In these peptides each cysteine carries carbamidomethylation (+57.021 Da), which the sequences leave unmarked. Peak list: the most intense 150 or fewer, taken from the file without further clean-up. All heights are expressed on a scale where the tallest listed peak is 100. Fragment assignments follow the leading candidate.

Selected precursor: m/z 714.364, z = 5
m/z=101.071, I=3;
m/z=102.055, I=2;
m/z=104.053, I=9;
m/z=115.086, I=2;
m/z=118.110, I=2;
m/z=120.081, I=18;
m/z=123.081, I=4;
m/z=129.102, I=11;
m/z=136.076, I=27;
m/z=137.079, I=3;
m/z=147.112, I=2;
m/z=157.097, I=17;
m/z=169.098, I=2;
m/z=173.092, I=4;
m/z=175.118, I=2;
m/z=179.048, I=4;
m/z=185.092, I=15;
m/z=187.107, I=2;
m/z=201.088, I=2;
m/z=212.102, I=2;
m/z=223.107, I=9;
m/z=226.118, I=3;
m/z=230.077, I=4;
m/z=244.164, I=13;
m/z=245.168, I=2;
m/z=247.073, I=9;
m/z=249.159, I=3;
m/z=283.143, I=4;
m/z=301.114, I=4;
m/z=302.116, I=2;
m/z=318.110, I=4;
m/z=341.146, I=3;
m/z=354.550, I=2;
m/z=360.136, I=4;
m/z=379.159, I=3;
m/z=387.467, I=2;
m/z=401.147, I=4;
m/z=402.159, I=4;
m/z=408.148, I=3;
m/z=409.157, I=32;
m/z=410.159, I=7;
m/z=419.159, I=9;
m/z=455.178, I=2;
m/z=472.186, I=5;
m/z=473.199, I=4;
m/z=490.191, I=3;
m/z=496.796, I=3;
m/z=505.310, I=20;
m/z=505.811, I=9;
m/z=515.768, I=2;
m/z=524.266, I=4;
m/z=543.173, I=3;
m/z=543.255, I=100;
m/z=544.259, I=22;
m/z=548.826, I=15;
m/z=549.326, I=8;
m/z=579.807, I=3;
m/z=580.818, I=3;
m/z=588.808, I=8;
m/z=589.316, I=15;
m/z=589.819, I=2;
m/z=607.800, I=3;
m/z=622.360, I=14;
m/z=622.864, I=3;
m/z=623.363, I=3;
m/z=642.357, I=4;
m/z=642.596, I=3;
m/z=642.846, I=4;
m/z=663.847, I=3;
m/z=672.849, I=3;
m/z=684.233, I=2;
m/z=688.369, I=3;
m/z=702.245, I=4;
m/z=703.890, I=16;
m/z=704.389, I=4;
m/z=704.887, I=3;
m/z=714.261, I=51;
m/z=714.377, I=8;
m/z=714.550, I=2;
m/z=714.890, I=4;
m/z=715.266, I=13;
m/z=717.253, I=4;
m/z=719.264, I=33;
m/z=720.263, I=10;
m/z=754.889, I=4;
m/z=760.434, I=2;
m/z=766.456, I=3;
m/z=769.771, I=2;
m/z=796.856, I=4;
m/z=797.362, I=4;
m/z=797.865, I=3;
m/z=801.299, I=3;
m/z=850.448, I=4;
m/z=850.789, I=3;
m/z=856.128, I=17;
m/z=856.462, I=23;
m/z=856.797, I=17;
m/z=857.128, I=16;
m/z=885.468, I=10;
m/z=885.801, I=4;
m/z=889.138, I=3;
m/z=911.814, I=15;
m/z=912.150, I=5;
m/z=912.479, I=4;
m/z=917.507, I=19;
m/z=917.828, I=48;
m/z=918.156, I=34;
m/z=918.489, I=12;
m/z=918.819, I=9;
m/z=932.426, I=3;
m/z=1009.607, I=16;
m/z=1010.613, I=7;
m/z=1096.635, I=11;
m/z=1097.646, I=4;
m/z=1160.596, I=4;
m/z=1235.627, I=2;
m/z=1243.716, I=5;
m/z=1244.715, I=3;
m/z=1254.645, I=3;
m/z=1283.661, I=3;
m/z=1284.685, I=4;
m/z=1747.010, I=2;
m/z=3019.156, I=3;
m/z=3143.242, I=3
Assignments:
719.264  b7
136.076  imm(Y)
856.462  y22^3 iso1
505.310  y9^2
120.081  imm(F)
856.797  y22^3 iso2
856.128  y22^3
703.890  y12^2
857.128  y22^3 iso3
1009.607  y9
548.826  y10^2
622.360  y11^2
244.164  y2
1096.635  y10
129.102  y1-H2O
720.263  b7 iso1
104.053  imm(M)
419.159  b4
247.073  b2
505.811  y9^2 iso1
549.326  y10^2 iso1
1010.613  y9 iso1
1243.716  y11
472.186  b5-H2O
1097.646  y10 iso1
301.114  internal-AND
704.389  y12^2 iso1
402.159  internal-TAND
318.110  b3
401.147  b4-H2O
496.796  y9-NH3^2
704.887  y12^2 iso2
1244.715  y11 iso1
623.363  y11^2 iso2
622.864  y11^2 iso1
490.191  b5
137.079  imm(Y) iso1
801.299  b8-NH3
102.055  imm(E)
760.434  y13^2
147.112  y1
245.168  y2 iso1
302.116  internal-AND iso1
Top candidate: MDATANDVPSPYEVRGFPTIYFSPANKKLNPK [90%]
Share of listed intensity explained: 38%
Backbone bonds with an ion: 13 of 31
Protein's organism: Homo sapiens
Residues the ladder does not order: M1-D2, N6-D7, V8-S10, P11-T19, P24-N30

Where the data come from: Sample source (organism): Homo sapiens. Sample details: material: ejaculated spermatozoa. Digestion of the proteins employed trypsin. The peptide ions were fragmented by HCD.